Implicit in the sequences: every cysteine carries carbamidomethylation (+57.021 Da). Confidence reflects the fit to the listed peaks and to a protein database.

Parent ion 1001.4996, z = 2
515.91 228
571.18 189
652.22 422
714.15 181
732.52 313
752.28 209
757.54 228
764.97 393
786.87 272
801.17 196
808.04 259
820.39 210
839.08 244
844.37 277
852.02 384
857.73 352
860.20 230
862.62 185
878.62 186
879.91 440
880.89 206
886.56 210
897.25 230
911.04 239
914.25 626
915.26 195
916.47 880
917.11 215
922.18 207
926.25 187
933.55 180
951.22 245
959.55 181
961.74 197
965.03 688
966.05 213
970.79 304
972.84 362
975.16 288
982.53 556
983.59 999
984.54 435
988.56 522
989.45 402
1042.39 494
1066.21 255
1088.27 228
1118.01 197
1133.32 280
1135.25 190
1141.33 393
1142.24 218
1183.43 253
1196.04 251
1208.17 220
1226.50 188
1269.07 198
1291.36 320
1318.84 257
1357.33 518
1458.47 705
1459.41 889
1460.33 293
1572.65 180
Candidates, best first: {"LGPYITDTVQYVNEAYR": "99%"}
Matched intensity: 25% | Cleavages seen: 7 of 16 | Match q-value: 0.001 | Species: Ceratopteris richardii | Precursor neutral mass: 2000.985 Da | Residues the ladder does not order: L1-G2, P3-I5, D7-T8, Y11-V12, N13-R17
Assigned peaks:
- y9(2+), 571.18
- y5, 652.22
- y7-NH3, 897.25
- y7, 914.25
- y7 13C, 915.26
- y15(2+), 916.47
- y8, 1042.39
- b10, 1088.27
- y9, 1141.33
- y9 13C, 1142.24
- y11, 1357.33
- y12, 1458.47

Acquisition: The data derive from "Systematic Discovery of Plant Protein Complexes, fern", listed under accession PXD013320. Sample organism: Ceratopteris richardii. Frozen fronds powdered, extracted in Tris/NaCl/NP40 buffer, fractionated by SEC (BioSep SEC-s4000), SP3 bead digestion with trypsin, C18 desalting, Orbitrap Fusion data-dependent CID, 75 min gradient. Experimental condition: run type: fraction series; material: frond extract; extract: native extract, size exclusion chromatography. The protease here was trypsin. Measured on Orbitrap Fusion. MS2 resolution: low (0.5 m/z tolerance).